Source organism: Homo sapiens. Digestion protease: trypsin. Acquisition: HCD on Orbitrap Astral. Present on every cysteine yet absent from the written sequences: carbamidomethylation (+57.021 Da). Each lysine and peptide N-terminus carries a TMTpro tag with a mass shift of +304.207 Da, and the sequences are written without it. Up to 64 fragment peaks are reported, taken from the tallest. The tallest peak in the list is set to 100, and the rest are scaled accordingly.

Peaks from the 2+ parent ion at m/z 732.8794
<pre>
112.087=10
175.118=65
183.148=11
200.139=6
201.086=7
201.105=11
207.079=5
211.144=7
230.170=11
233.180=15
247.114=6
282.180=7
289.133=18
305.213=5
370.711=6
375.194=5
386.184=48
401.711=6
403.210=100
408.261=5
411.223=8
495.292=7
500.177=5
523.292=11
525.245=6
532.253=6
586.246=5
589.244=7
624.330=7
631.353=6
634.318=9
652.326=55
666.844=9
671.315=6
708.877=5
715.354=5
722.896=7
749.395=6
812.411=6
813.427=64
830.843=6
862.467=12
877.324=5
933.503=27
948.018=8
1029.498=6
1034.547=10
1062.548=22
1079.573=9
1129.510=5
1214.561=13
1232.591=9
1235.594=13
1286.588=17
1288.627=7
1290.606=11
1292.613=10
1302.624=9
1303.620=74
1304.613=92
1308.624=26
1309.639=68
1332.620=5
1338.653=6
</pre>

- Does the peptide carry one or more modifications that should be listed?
  Nope.

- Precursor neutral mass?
  M = (m/z − 1.00728) × 2 = 1463.744 Da.

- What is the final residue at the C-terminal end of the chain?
  R (arginine).

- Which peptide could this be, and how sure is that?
  MSEPIAEPMR
Reliability: 0.99

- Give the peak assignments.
  112.09 [immonium R-NH3], 175.12 [y1], 183.15 [internal-PI-CO], 201.09 [internal-AE], 211.14 [internal-PI], 282.18 [internal-PIA], 289.13 [y2-NH3], 305.21 [intact tag], 386.18 [y3-NH3], 403.21 [y3], 408.26 [a1], 411.22 [internal-EPIA], 495.29 [a2], 523.29 [b2], 532.25 [y4], 624.33 [a3], 634.32 [b3-H2O], 652.33 [b3], 749.40 [b4], 813.43 [y7], 862.47 [b5], 933.50 [b6], 1029.50 [y9], 1034.55 [a7], 1062.55 [b7]